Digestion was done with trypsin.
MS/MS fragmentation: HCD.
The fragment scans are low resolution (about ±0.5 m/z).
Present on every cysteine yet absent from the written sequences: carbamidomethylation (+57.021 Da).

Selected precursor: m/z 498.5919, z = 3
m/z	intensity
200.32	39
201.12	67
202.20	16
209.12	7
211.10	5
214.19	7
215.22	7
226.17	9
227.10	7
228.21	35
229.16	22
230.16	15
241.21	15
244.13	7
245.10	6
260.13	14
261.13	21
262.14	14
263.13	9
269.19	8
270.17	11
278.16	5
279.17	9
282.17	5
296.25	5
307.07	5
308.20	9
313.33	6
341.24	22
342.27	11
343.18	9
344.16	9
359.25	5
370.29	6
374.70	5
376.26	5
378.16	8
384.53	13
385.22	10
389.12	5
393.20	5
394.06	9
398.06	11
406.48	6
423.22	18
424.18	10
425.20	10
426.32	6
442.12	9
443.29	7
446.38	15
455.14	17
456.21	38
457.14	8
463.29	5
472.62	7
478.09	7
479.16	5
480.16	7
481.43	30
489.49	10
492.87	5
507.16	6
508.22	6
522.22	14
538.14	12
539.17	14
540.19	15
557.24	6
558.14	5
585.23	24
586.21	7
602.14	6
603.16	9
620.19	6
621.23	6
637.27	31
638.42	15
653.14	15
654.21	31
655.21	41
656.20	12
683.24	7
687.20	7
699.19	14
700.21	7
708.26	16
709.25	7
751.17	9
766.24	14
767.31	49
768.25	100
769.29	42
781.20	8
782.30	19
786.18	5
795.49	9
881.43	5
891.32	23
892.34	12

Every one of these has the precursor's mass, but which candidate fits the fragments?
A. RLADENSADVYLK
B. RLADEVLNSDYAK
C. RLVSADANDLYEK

A

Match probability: 99%
Peak annotations: 260.13 y2 | 423.22 y3 | 522.22 y4 | 637.27 y5 | 708.26 y6 | 455.14 y8 2+ | 270.17 b2 | 456.21 b4 | 585.23 b5 | 341.24 b3 or b6-H2O 2+ | 457.14 b4 M+1 | 586.21 b5 M+1 | 638.42 y5 M+1 | 709.25 y6 M+1